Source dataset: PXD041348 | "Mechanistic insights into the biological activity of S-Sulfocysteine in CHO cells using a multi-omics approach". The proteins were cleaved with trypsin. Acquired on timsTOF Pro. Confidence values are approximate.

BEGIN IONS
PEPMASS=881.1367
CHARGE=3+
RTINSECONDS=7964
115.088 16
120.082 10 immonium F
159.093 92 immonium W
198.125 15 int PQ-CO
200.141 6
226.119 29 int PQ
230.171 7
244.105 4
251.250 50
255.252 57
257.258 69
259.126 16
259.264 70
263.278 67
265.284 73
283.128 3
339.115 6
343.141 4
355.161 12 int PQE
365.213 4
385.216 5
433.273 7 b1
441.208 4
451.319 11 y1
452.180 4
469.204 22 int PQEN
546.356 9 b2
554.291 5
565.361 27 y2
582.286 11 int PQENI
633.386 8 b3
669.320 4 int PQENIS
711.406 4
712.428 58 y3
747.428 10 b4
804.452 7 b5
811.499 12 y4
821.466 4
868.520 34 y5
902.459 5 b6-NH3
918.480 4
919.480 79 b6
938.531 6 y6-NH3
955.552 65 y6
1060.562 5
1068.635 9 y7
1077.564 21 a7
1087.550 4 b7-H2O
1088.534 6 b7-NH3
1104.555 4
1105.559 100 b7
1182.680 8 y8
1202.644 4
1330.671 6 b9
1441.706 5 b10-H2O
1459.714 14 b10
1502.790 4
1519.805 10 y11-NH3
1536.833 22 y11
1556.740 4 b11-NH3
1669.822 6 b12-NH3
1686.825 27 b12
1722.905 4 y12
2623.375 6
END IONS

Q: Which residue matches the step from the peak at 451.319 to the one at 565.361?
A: Measured gap 114.042 versus residue mass 114.043: a match to asparagine (N).

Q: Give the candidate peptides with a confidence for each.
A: (+304.21)-QLSNGDWPQENISGVFNK(+304.21)
Reliability: 99%

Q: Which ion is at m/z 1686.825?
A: Peak at m/z 1686.825, assigned b12: the first 12 residues (QLSNGDWPQENI), charge 1+.